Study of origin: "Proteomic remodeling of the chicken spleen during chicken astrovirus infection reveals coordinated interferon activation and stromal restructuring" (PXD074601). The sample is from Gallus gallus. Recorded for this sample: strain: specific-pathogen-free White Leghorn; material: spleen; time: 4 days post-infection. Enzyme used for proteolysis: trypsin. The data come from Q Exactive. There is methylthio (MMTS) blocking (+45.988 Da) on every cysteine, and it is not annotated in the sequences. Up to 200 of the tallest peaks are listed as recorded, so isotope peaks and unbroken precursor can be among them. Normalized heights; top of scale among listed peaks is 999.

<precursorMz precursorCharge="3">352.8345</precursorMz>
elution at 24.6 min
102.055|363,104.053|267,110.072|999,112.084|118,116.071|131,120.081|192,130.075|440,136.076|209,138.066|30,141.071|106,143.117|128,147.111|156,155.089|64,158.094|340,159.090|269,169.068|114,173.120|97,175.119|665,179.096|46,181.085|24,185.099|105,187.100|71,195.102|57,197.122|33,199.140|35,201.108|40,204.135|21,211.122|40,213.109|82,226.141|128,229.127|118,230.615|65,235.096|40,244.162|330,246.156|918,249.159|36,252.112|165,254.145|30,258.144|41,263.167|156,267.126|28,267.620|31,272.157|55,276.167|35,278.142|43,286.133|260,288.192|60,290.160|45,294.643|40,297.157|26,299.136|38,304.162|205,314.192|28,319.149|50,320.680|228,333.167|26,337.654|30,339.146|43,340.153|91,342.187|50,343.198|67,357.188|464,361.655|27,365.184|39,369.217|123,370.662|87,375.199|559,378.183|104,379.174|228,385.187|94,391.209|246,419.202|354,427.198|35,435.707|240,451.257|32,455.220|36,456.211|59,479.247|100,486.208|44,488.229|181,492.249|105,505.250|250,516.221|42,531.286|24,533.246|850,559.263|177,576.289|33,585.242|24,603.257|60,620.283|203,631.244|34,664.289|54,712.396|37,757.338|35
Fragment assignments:
m/z 175.12: y_1
m/z 246.16: y_2
m/z 375.20: y_3
m/z 620.28: y_5
m/z 757.34: y_6
m/z 379.17: y_6++
m/z 158.09: y_1-NH3
m/z 229.13: y_2-NH3
m/z 357.19: y_3-H2O
m/z 179.10: y_3-H2O++
m/z 488.23: y_4-H2O
m/z 603.26: y_5-NH3
m/z 370.66: y_6-NH3++
m/z 455.22: y_8-H2O++
m/z 419.20: b_4-H2O
m/z 533.25: b_5-H2O
m/z 267.13: b_5-H2O++
m/z 267.62: b_5-NH3++
m/z 664.29: b_6-H2O
m/z 102.06: a_1
m/z 272.16: a_3
m/z 104.05: imm. M
m/z 110.07: imm. H
Putative IDs:
1) EGLHNMEAR (high)
Modifications: none | Molecular formula: C42H69N15O15S | Precursor error: -0.1 ppm | Explained intensity: 51% | Bonds covered: 5 of 8 | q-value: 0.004 | Source protein: Stress-induced-phosphoprotein 1 (STIP1, A0A8V0X7X7) | Residues whose order the peaks leave open: E1-L3, N5-M6